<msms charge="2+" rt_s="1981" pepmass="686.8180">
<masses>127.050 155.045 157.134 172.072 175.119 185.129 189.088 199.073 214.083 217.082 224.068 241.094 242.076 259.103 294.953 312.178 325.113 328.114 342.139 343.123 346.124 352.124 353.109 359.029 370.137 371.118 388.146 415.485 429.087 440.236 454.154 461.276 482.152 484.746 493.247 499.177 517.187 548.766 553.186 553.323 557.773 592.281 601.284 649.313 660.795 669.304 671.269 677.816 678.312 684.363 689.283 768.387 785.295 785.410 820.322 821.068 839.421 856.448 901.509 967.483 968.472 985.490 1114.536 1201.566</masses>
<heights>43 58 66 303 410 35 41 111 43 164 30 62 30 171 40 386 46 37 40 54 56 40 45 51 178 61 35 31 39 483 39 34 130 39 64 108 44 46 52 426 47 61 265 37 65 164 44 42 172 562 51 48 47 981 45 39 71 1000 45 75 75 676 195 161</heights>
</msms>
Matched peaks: 175.12 (y1), 312.18 (y2), 440.24 (y3), 553.32 (y4), 684.36 (y5), 785.41 (y6), 856.45 (y7), 985.49 (y8), 493.25 (y8^2), 1114.54 (y9), 557.77 (y9^2), 1201.57 (y10), 601.28 (y10^2), 172.07 (b2), 259.10 (b3), 388.15 (b4), 517.19 (b5), 689.28 (b7), 820.32 (b8), 768.39 (y6-NH3), 839.42 (y7-NH3), 967.48 (y8-H2O), 968.47 (y8-NH3), 548.77 (y9-H2O^2), 592.28 (y10-H2O^2), 649.31 (y11-H2O^2), 155.05 (b2-NH3), 241.09 (b3-H2O), 242.08 (b3-NH3), 370.14 (b4-H2O), 371.12 (b4-NH3), 499.18 (b5-H2O), 671.27 (b7-H2O), 677.82 (precursor-H2O^2), 678.31 (precursor-NH3^2), 189.09 (int. SE-CO), 199.07 (int. SE-H2O), 217.08 (int. SE), 328.11 (int. SEE-H2O), 346.12 (int. SEE)
Peptide call: GNSEEATMLQHR - 0.99
Formula: C54H89N19O21S; Theoretical neutral mass: 1371.6201 Da; Error: +1.0 ppm; Share of listed intensity explained: 86%; Bonds covered: 10 of 11; Source protein: Utrophin (UTRN, P46939); Residues: 2521-2532

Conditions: Organism: Homo sapiens. The data were collected using HCD fragmentation.